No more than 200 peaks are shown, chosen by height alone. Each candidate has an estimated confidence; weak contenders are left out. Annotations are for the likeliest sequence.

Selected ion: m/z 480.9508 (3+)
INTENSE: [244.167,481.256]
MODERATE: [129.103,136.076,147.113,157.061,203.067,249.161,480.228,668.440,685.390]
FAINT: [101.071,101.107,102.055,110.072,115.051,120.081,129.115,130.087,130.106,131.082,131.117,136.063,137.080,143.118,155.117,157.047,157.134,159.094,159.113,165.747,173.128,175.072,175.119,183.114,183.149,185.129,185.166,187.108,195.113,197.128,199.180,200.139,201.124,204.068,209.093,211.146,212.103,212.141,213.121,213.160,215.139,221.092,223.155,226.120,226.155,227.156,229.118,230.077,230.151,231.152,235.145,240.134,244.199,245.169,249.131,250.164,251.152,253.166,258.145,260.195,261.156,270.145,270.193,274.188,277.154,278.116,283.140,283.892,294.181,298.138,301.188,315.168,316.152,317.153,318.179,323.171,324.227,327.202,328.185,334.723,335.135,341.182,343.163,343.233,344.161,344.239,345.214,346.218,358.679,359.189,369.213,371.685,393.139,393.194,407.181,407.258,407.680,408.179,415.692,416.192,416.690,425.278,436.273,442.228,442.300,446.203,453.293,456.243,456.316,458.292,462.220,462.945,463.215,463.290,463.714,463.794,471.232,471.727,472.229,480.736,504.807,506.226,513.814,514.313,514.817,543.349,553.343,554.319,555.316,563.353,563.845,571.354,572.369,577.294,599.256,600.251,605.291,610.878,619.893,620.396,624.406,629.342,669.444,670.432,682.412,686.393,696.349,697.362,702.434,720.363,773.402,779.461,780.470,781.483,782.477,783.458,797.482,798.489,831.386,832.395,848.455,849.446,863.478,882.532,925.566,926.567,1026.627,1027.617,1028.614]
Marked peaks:
147.113  y1 +K
244.167  y2 +P
345.214  y3 +T
668.440  y6 +PLI
334.723  y6^2
797.482  y7 +E
925.566  y8 +K
463.290  y8^2
1026.627  y9 +T
513.814  y9^2
563.353  y10^2 +V
619.893  y11^2 +L
203.067  b2 +SD
316.152  b3 +L
773.402  b7
129.103  y1-H2O
130.087  y1-NH3
226.155  y2-H2O
327.202  y3-H2O
328.185  y3-NH3
779.461  y7-H2O
504.807  y9-H2O^2
298.138  b3-H2O
175.072  a2
324.227  int(PLI)
425.278  int(PLIT)
101.107  imm(K)
102.055  imm(E)
130.106  y1-H2O+i
204.068  b2+i
227.156  y2-H2O+i
245.169  y2+i
317.153  b3+i
346.218  y3+i
463.794  y8^2+i
514.313  y9^2+i
514.817  y9^2+2i
620.396  y11^2+i
669.444  y6+i
780.470  y7-H2O+i
798.489  y7+i
926.567  y8+i
Proposed peptide: SDLVTKEPLITPK (confidence 0.99)
Mods: none
Molecular formula: C65H113N15O21
Monoisotopic mass: 1439.8235 Da
Mass error: +4.9 ppm
Bonds covered: 9 of 12
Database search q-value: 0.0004
Source protein: Iron-sulfur assembly protein 2 (ISA2, Q12425)
Neutral mass: 1439.831 Da
Peptide ends: one end was not made by the enzyme

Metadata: The sample was prepared from Saccharomyces cerevisiae. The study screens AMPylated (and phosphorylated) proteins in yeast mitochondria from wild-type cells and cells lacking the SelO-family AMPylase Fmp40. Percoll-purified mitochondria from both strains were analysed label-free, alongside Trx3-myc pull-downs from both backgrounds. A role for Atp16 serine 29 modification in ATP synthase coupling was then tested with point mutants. Experimental condition: material: mitochondria; genotype: fmp40 deletion; method: Orbitrap Exploris 480, DDA positive mode. Protease for the digest: trypsin. Ions fragmented via HCD.